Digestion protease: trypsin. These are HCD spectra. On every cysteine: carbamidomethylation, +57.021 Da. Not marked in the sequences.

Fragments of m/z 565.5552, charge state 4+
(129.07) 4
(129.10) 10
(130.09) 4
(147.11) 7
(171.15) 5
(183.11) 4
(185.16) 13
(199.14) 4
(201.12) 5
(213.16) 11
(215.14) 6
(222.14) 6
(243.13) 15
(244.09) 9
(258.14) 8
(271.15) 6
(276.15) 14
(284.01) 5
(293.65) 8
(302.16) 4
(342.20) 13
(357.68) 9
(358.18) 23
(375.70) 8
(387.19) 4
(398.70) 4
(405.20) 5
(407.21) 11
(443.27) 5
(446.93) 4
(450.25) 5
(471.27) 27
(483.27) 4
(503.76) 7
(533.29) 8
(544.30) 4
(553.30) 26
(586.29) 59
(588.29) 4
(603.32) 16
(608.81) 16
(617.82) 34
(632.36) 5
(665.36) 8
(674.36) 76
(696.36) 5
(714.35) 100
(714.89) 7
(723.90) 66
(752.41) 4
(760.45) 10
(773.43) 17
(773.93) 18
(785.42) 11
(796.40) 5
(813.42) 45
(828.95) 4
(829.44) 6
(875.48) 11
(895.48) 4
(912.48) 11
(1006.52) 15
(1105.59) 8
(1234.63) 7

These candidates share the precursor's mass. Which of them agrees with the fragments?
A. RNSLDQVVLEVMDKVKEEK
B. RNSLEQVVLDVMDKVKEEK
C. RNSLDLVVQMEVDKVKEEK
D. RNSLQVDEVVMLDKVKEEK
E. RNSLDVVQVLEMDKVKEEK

Answer: A
Number of matched b and y ions: 26 for A, 14 for B, 14 for C, 13 for D and 16 for E.

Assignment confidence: high, 99%
Assigned peaks:
- b6, 714.35
- y11++, 674.36
- y12++, 723.90
- b5, 586.29
- b7, 813.42
- y10++, 617.82
- b4, 471.27
- y9++, 553.30
- b3, 358.18
- y13++ M+1, 773.93
- y13++, 773.43
- y10-H2O++, 608.81
- internal-LE, 243.13
- y8, 1006.52
- y2, 276.15
- internal-VLE, 342.20
- internal-VL-CO, 185.16
- y7, 875.48
- b7++, 407.21
- b8, 912.48
- a7, 785.42
- internal-VL, 213.16
- y1-H2O, 129.10
- y6, 760.45
- b6++, 357.68
- internal-DQ, 244.09
- y9, 1105.59
- b5++, 293.65
- y2-H2O, 258.14
- y4, 533.29
- y11-H2O++, 665.36
- y10, 1234.63
- y8++, 503.76
- y1, 147.11
- y12-H2O++, 714.89
- internal-LE-CO, 215.14
- b2, 271.15
- y3, 405.20
- y5, 632.36
- internal-SL, 201.12
- b7-NH3, 796.40
- a4, 443.27
- internal-VV-CO, 171.15
- y3-H2O, 387.19
- y1-NH3, 130.09
- y9-H2O++, 544.30
- internal-SL-H2O, 183.11
- y14-NH3++, 828.95
- internal-VV, 199.14
- b7-NH3++, 398.70